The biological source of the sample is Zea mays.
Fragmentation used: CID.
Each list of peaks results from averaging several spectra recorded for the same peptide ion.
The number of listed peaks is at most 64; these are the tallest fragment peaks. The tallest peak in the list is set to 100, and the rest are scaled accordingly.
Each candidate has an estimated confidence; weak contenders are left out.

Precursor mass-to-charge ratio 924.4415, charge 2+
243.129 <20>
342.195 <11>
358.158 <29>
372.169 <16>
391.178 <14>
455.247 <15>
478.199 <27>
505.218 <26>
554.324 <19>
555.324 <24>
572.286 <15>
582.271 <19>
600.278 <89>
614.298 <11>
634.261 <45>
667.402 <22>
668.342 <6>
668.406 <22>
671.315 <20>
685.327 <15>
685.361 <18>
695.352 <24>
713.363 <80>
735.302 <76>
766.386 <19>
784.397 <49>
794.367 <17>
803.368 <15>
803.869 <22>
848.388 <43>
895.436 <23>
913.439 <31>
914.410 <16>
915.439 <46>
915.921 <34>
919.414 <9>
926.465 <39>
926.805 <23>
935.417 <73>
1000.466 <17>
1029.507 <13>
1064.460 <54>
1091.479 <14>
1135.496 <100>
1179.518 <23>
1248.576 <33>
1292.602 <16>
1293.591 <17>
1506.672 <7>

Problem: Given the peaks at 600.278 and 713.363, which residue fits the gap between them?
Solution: The spacing comes out at 113.085. That corresponds to leucine or isoleucine (L/I), residue mass 113.084.

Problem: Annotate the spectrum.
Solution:
391.178  y3 +EDK
505.218  y4 +N
634.261  y5 +E
735.302  y6 +T
848.388  y7 +L
935.417  y8 +S
1064.460  y9 +E
1135.496  y10 +A
1248.576  y11 +I
1506.672  y13 +EE
803.368  y14++ +V
243.129  b2 +EL
342.195  b3 +V
600.278  b5 +EE
713.363  b6 +I
784.397  b7 +A
913.439  b8 +E
1000.466  b9 +S
794.367  y14-H2O++
582.271  b5-H2O
695.352  b6-H2O
766.386  b7-H2O
895.436  b8-H2O
572.286  a5
685.361  a6
915.921  p-NH3++
358.158  VEE internal
372.169  EEI internal
803.869  y14++ iso1

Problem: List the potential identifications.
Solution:
1. ELVEEIAESLTENEDK | near certain

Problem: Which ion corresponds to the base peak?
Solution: At m/z 1135.496: y10, corresponding to the last 10 residues (AESLTENEDK), charge 1+.

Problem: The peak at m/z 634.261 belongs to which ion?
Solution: You are looking at y5 at m/z 634.261, which corresponds to the last 5 residues (ENEDK), charge 1+.